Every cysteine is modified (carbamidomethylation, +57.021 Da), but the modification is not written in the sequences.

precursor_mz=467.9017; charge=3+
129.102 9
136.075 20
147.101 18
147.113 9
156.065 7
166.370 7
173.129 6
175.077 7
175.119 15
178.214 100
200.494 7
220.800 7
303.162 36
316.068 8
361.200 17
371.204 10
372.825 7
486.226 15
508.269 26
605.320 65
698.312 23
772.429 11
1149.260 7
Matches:
#1 K[GG]QDPDVPFWR, 0.99
Calculated mass: 1400.6837 Da; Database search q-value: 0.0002; Protein match: Enhancer of mRNA-decapping protein 4 (EDC4, Q6P2E9); Organism: Homo sapiens; Neutral mass: 1400.683 Da; Residues whose order the peaks leave open: K1-Q2, P4-D5
Matched peaks:
175.119 y1
303.162 y4^2
361.200 y2
371.204 b2
486.226 b3
508.269 y3
605.320 y4
698.312 b5

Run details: Species: Homo sapiens. Experimental condition: strain: HEK293T; material: cells; extract: K-ε-GG ubiquitin remnant peptide enrichment. Protein digestion was performed with trypsin. Fragmentation was carried out by HCD, with Orbitrap Fusion Lumos as the instrument.